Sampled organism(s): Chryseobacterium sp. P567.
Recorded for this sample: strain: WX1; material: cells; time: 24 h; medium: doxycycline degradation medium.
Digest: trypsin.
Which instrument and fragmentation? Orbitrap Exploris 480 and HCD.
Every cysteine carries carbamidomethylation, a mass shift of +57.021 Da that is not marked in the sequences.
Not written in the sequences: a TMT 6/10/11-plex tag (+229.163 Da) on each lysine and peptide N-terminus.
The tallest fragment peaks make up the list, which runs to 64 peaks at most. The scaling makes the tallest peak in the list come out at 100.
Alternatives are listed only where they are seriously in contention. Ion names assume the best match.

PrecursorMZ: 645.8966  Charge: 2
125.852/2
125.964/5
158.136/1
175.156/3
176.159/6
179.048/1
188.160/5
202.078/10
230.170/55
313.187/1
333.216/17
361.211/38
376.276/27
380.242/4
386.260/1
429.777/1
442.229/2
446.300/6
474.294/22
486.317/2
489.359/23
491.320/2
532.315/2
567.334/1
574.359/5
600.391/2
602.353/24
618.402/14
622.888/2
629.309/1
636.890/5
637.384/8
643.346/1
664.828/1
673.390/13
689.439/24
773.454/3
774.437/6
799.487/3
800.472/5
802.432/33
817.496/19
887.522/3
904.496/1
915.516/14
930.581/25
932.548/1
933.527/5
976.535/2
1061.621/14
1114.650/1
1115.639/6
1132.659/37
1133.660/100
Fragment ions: 376.276 = y1 | 489.359 = y2 | 618.402 = y3 | 689.439 = y4 | 817.496 = y5 | 930.581 = y6 | 361.211 = b1 | 474.294 = b2 | 602.353 = b3 | 673.390 = b4 | 802.432 = b5 | 915.516 = b6 | 600.391 = y3-H2O | 799.487 = y5-H2O | 800.472 = y5-NH3 | 333.216 = a1 | 446.300 = a2 | 574.359 = a3 | 774.437 = a5 | 887.522 = a6 | 636.890 = p-H2O^2+ | 637.384 = p-NH3^2+ | 313.187 = internal-IQA | 442.229 = internal-IQAE | 230.170 = cleaved tag
Matches:
  MIQAEIK | 50%
  MLQAEIK | 50%